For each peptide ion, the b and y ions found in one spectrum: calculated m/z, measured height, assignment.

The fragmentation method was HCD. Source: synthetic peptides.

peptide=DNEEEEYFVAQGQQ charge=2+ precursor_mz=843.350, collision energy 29
• 147.08 — 999 "y1"
• 230.08 — 150 "b2"
• 275.14 — 110 "y2"
• 332.16 — 330 "y3"
• 359.12 — 140 "b3"
• 460.22 — 230 "y4"
• 488.16 — 100 "b4"
• 531.25 — 519 "y5"
• 617.20 — 80 "b5"
• 630.32 — 210 "y6"
• 746.25 — 150 "b6"
• 777.39 — 140 "y7"
• 909.31 — 140 "b7"
• 1056.38 — 70 "b8"
• 1155.45 — 60 "b9"
• 1226.48 — 60 "b10"

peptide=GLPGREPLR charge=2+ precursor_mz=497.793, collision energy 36
• 171.11 — 128 "b2"
• 175.12 — 999 "y1"
• 335.70 — 14 "y5++"
• 385.26 — 571 "y3"
• 412.74 — 928 "y7++"
• 469.28 — 57 "y8++"
• 481.29 — 128 "b5"
• 514.30 — 157 "y4"
• 610.33 — 271 "b6"
• 727.42 — 43 "y6"
• 820.47 — 285 "b8"
• 824.47 — 143 "y7"

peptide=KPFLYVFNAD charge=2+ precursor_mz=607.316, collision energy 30
• 134.04 — 210 "y1"
• 205.08 — 400 "y2"
• 226.15 — 90 "b2"
• 319.12 — 90 "y3"
• 373.22 — 70 "b3"
• 466.19 — 40 "y4"
• 486.31 — 210 "b4"
• 505.28 — 80 "b8++"
• 540.80 — 100 "b9++"
• 649.37 — 350 "b5"
• 748.44 — 999 "b6"
• 895.51 — 490 "b7"
• 1009.55 — 410 "b8"
• 1080.59 — 40 "b9"

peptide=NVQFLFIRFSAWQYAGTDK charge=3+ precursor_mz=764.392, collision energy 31
• 147.11 — 210 "y1"
• 214.12 — 210 "b2"
• 262.14 — 60 "y2"
• 342.18 — 150 "b3"
• 363.19 — 80 "y3"
• 420.21 — 160 "y4"
• 489.25 — 60 "b4"
• 491.25 — 140 "y5"
• 654.31 — 200 "y6"
• 715.35 — 90 "y12++"
• 755.40 — 110 "b12++"
• 771.89 — 130 "y13++"
• 782.37 — 70 "y7"
• 845.42 — 320 "y14++"
• 901.96 — 440 "y15++"
• 975.50 — 639 "y16++"
• 1015.52 — 70 "b17++"
• 1039.53 — 999 "y17++"

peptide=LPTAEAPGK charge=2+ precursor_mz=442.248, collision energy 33
• 147.11 — 170 "y1"
• 204.13 — 110 "y2"
• 211.14 — 100 "b2"
• 301.19 — 919 "y3"
• 312.19 — 20 "b3"
• 337.18 — 20 "y7++"
• 372.22 — 290 "y4"
• 383.23 — 20 "b4"
• 385.71 — 999 "y8++"
• 501.27 — 130 "y5"
• 512.27 — 20 "b5"
• 572.30 — 450 "y6"
• 583.31 — 20 "b6"
• 673.35 — 779 "y7"
• 770.40 — 250 "y8"

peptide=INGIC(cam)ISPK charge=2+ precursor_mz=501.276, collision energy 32
• 147.11 — 70 "y1"
• 228.13 — 290 "b2"
• 244.17 — 450 "y2"
• 285.16 — 260 "b3"
• 302.66 — 30 "y5++"
• 331.20 — 460 "y3"
• 359.20 — 20 "y6++"
• 398.24 — 10 "b4"
• 444.28 — 130 "y4"
• 444.73 — 30 "y8++"
• 558.27 — 20 "b5"
• 604.31 — 849 "y5"
• 717.40 — 120 "y6"
• 774.42 — 999 "y7"
• 888.46 — 849 "y8"

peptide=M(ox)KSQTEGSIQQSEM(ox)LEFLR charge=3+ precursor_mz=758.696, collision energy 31
• 175.12 — 569 "y1"
• 276.14 — 280 "b2"
• 288.20 — 300 "y2"
• 361.16 — 60 "b6++"
• 363.17 — 100 "b3"
• 389.67 — 50 "b7++"
• 412.72 — 60 "y6++"
• 433.19 — 160 "b8++"
• 435.27 — 749 "y3"
• 489.73 — 60 "b9++"
• 491.23 — 120 "b4"
• 553.76 — 100 "b10++"
• 564.31 — 659 "y4"
• 584.79 — 20 "y9++"
• 592.28 — 120 "b5"
• 617.79 — 60 "b11++"
• 648.82 — 50 "y10++"
• 661.31 — 70 "b12++"
• 677.40 — 679 "y5"
• 721.32 — 190 "b6"
• 778.34 — 160 "b7"
• 799.35 — 40 "b14++"
• 824.43 — 509 "y6"
• 865.37 — 729 "b8"
• 953.48 — 450 "y7"
• 978.46 — 400 "b9"
• 1040.51 — 999 "y8"
• 1106.51 — 170 "b10"
• 1168.57 — 689 "y9"
• 1234.57 — 50 "b11"
• 1296.63 — 350 "y10"

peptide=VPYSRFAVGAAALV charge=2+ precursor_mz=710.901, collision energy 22
• 197.13 — 20 "b2"
• 231.17 — 190 "y2"
• 302.21 — 40 "y3"
• 373.24 — 40 "y4"
• 501.30 — 50 "y6"
• 524.78 — 50 "b10++"
• 560.30 — 290 "b11++"
• 595.82 — 999 "b12++"
• 600.37 — 30 "y7"
• 603.32 — 120 "b5"
• 652.36 — 539 "b13++"
• 661.37 — 80 "y13++"
• 821.43 — 60 "b7"
• 920.50 — 90 "b8"
• 1048.56 — 50 "b10"
• 1119.59 — 50 "b11"
• 1190.63 — 160 "b12"
• 1224.67 — 10 "y12"

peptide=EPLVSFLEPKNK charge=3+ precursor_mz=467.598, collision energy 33
• 147.11 — 40 "y1"
• 243.66 — 80 "y4++"
• 261.16 — 240 "y2"
• 364.72 — 110 "y6++"
• 389.25 — 70 "y3"
• 438.25 — 180 "y7++"
• 481.77 — 480 "y8++"
• 486.30 — 999 "y4"
• 531.30 — 140 "y9++"
• 587.85 — 50 "y10++"
• 615.35 — 290 "y5"
• 728.43 — 509 "y6"
• 875.50 — 120 "y7"
• 962.53 — 320 "y8"
• 1061.60 — 20 "y9"

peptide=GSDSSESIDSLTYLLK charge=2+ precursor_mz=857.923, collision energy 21
• 145.06 — 20 "b2"
• 147.11 — 180 "y1"
• 260.09 — 60 "b3"
• 260.20 — 190 "y2"
• 347.12 — 190 "b4"
• 373.28 — 190 "y3"
• 434.15 — 120 "b5"
• 536.34 — 220 "y4"
• 563.19 — 230 "b6"
• 637.39 — 250 "y5"
• 650.23 — 170 "b7"
• 684.87 — 20 "y12++"
• 728.38 — 60 "y13++"
• 750.48 — 100 "y6"
• 763.31 — 220 "b8"
• 785.90 — 80 "y14++"
• 829.41 — 20 "y15++"
• 837.51 — 270 "y7"
• 878.34 — 130 "b9"
• 952.53 — 999 "y8"
• 965.37 — 40 "b10"
• 1065.62 — 420 "y9"
• 1078.45 — 60 "b11"
• 1152.65 — 829 "y10"
• 1179.50 — 60 "b12"
• 1281.69 — 350 "y11"
• 1342.56 — 50 "b13"
• 1368.73 — 240 "y12"
• 1568.73 — 80 "b15"